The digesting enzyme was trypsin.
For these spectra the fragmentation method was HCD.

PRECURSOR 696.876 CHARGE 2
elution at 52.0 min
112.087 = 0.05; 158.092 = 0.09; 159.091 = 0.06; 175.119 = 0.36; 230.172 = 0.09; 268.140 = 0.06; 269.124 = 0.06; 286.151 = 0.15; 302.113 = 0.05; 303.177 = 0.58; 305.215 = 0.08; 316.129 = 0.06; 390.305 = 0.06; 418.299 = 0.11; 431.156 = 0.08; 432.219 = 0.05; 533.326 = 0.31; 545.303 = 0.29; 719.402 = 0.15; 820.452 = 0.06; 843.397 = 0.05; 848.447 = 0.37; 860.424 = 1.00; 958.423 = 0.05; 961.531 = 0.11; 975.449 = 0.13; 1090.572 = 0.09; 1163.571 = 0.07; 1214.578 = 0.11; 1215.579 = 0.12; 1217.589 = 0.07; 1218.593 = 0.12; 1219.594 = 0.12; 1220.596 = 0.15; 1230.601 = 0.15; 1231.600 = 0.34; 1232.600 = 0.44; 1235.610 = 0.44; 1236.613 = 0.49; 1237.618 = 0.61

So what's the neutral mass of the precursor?
By the relation M = (m/z − 1.00728) × 2, M is 1391.737 Da.

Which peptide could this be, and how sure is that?
(tmtpro)-LDWELEQR, very strong, 99%

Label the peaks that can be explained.
112.087 immonium R-NH3; 158.092 y1-NH3; 159.091 immonium W; 175.119 y1; 286.151 y2-NH3; 302.113 int DW; 303.177 y2; 305.215 cleaved tag; 316.129 int WE; 390.305 a1; 418.299 b1; 431.156 int DWE; 432.219 y3; 533.326 b2; 545.303 y4; 719.402 b3; 820.452 a4; 843.397 y6-NH3; 848.447 b4; 860.424 y6; 958.423 y7-NH3; 961.531 b5; 975.449 y7; 1090.572 b6